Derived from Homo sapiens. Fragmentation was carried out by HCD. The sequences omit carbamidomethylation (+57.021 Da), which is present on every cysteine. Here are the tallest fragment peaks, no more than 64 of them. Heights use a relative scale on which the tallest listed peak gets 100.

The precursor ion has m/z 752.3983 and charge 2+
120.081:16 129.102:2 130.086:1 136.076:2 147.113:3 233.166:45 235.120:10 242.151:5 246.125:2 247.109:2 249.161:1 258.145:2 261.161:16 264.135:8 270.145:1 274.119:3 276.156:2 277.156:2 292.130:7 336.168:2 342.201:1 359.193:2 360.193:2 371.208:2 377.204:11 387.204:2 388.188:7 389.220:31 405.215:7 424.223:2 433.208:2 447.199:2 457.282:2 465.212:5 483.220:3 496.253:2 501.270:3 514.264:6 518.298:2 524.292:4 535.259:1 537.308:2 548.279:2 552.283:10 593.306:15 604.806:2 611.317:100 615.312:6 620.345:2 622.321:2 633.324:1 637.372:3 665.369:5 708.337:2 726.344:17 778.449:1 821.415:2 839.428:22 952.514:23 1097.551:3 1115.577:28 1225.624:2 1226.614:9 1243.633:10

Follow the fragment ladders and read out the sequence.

Precursor m/z 752.3983 at 2+ works out to 1502.782 Da neutral mass.

y ladder (C-terminus first), start = water + proton (19.018):
y1 147.113: +128.095 = K
y2 276.156: +129.043 = E
y3 377.204: +101.048 = T
y4 514.264: +137.060 = H
y5 611.317: +97.053 = P
y6 726.344: +115.027 = D
y7 839.428: +113.084 = L/I
y8 952.514: +113.086 = L/I
y9 1115.577: +163.063 = Y
y10 1243.633: +128.056 = Q
End of the y ladder to MH+: 260.16 = a gap that may be F + L/I (this step gives no order)

Reading the b ions from the N-terminus, with a proton (1.007) as the start:
b2 261.161: +260.154 = a gap that may be F + L/I (this step gives no order)
b3 389.220: +128.059 = Q
b4 552.283: +163.063 = Y
b5 665.369: +113.086 = L/I
b6 778.449: +113.080 = L/I

These singly charged ions give only part of the sequence: [gap 260.154]QYLLDPHTEK. L = Leu or Ile.

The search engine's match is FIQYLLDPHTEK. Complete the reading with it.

260.154 Da is FI, whose residues add up to 260.152.
The peptide's calculated mass is 1502.777 Da.

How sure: very strong, 99%
Identified fragments: y1 = 147.113 | y2 = 276.156 | y3 = 377.204 | y4 = 514.264 | y5 = 611.317 | y6 = 726.344 | y7 = 839.428 | y8 = 952.514 | y9 = 1115.577 | y10 = 1243.633 | y10^2 = 622.321 | b2 = 261.161 | b3 = 389.220 | b4 = 552.283 | b5 = 665.369 | b6 = 778.449 | y1-H2O = 129.102 | y1-NH3 = 130.086 | y2-H2O = 258.145 | y3-H2O = 359.193 | y4-H2O = 496.253 | y5-H2O = 593.306 | y6-H2O = 708.337 | y7-H2O = 821.415 | y10-H2O = 1225.624 | y10-NH3 = 1226.614 | b3-H2O = 371.208 | b4-NH3 = 535.259 | a2 = 233.166 | a4 = 524.292 | a5 = 637.372 | internal PH = 235.120 | internal IQ = 242.151 | internal YL-CO = 249.161 | internal QY-CO = 264.135 | internal YL = 277.156 | internal QY = 292.130 | internal PHT = 336.168 | internal LLD = 342.201 | internal IQY = 405.215 | internal PHTE = 465.212 | internal IQYL = 518.298 | immonium F = 120.081 | immonium Y = 136.076